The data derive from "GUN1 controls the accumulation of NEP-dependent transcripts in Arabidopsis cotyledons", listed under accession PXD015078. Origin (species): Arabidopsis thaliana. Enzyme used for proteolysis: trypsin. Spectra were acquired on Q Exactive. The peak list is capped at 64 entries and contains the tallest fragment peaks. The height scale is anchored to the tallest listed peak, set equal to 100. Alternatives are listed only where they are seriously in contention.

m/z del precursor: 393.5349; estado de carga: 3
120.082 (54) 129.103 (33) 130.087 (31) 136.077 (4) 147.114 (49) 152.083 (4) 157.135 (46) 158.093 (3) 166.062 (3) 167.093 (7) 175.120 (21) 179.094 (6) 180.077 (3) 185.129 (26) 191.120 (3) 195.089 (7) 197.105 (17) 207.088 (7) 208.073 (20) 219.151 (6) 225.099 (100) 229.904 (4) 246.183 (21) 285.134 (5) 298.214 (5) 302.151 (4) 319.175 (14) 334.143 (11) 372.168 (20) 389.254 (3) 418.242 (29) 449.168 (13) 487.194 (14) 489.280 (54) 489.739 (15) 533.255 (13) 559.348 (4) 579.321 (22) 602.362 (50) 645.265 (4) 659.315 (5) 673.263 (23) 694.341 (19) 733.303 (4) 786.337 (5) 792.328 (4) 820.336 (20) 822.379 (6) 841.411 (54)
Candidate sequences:
1. ISHFDGEFVK	99%
Precursor error: +5.2 ppm
Neutral mass: 1177.583 Da
Residues whose order the peaks leave open: G6-E7
Labelled peaks: {"F immonium": 120.082, "y1-18": 129.103, "y1-17": 130.087, "y1": 147.114, "y2": 246.183, "internal GEF": 334.143, "internal SHF": 372.168, "internal FDGE": 449.168, "internal SHFD": 487.194, "y8^2": 489.739, "y9^2": 533.255, "y5": 579.321, "y6": 694.341, "b7": 786.337, "y7": 841.411}